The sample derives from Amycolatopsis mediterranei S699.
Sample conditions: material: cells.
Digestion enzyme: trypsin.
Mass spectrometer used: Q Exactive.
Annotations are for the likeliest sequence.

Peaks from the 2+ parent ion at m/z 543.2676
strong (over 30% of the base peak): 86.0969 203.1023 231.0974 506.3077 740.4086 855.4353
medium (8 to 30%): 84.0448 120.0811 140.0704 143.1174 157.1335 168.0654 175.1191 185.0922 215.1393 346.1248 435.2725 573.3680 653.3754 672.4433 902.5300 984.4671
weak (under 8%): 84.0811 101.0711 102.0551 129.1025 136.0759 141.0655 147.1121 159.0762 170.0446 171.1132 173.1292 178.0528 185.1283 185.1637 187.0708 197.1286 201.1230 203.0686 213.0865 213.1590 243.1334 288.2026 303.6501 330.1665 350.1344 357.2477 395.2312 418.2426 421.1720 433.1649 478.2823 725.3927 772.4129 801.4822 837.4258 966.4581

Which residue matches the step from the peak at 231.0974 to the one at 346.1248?
For a gap of 115.0274, the match is aspartate (D), with residue mass 115.0269.

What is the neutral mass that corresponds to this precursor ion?
1084.521 Da, where the mass equals 2 times (m/z − 1.00728).

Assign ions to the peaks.
175.1191 y1, 288.2026 y2, 435.2725 y3, 506.3077 y4, 653.3754 y5, 740.4086 y6, 855.4353 y7, 231.0974 b2, 346.1248 b3, 418.2426 y3-NH3, 837.4258 y7-H2O, 213.0865 b2-H2O, 203.1023 a2, 350.1344 internal-DSF, 421.1720 internal-DSFA, 84.0448 imm E-H2O, 86.0969 imm L/I, 102.0551 imm E, 120.0811 imm F

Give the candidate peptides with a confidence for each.
TEDSFAFLR
Posterior probability: 0.99
Apparently also in the isolation window: LATEVATLLR, 2+, precursor 543.83. Ions: 185.1283 b2, 573.3680 y5, 672.4433 y6, 801.4822 y7, 902.5300 y8